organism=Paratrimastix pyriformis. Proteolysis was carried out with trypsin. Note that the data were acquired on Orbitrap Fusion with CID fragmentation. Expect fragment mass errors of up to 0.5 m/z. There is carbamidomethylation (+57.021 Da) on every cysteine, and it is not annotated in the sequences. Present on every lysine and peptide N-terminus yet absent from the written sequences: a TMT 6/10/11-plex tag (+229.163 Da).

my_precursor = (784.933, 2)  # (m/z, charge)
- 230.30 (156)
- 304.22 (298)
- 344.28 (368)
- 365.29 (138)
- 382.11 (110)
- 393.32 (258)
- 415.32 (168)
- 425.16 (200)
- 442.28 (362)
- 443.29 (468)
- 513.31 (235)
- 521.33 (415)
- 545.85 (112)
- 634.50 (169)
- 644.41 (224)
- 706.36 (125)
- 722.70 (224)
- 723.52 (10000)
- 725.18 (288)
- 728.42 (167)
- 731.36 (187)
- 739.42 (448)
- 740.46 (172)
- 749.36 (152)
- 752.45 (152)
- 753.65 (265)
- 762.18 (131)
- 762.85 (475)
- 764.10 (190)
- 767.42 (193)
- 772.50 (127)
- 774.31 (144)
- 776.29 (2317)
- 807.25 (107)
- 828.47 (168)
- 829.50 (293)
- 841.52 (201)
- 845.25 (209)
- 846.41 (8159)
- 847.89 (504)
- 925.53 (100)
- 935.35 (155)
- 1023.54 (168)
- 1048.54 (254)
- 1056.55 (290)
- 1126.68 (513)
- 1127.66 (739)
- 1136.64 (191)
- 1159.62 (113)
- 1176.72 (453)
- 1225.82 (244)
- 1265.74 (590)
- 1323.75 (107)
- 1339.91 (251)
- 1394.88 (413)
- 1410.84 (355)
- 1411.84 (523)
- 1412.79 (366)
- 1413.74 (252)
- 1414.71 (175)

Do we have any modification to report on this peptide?
No, there is none to report.

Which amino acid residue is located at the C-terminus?
Arginine, R.

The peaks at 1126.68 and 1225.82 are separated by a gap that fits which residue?
The difference is 99.14, which corresponds to valine (V), residue mass 99.07.

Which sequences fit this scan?
NVSNSDPLAPVAR (almost certain, 99%)

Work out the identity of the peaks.
y4	442.28
y7	723.52
y11	1126.68
y12	1225.82
b1	344.28
b2	443.29
b4	644.41
b6	846.41
b8	1056.55
b9	1127.66
b11	1323.75
b12	1394.88
b6-H2O	828.47
b6-NH3	829.50
prec-H2O²⁺	776.29